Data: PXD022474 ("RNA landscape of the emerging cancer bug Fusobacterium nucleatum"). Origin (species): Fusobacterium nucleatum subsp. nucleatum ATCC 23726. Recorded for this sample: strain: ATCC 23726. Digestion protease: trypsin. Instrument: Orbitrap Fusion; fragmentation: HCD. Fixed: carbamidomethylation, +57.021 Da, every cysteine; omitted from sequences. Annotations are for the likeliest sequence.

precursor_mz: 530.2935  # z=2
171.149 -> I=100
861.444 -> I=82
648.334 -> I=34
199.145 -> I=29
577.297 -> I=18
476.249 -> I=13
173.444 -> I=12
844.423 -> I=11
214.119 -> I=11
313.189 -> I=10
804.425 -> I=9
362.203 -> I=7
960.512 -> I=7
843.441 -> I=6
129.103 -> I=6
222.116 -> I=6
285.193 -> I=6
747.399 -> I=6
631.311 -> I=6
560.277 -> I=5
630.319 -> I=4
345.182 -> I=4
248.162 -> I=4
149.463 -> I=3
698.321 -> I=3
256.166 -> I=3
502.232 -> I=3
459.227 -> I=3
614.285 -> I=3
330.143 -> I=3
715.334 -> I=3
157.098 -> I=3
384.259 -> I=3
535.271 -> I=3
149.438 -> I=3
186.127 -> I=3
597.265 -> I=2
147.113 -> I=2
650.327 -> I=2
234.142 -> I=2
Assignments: 147.113 y1 +K | 248.162 y2 +T | 362.203 y3 +N | 476.249 y4 +N | 577.297 y5 +T | 648.334 y6 +A | 747.399 y7 +V | 804.425 y8 +G | 861.444 y9 +G | 960.512 y10 +V | 199.145 b2 +VV | 256.166 b3 +G | 313.189 b4 +G | 129.103 y1-H2O | 345.182 y3-NH3 | 630.319 y6-H2O | 631.311 y6-NH3 | 843.441 y9-H2O | 844.423 y9-NH3 | 171.149 a2 | 285.193 a4 | 157.098 int(VG) | 214.119 int(VGG) | 330.143 int(TNN)
Match: VVGGVATNNTK, 99%
PTMs: none
Molecular formula: C44H78N14O16
Theoretical neutral mass: 1058.5720 Da
Mass error: +0.4 ppm
Bond coverage: 10 of 10
Species: Fusobacterium nucleatum
Measured neutral mass: 1058.572 Da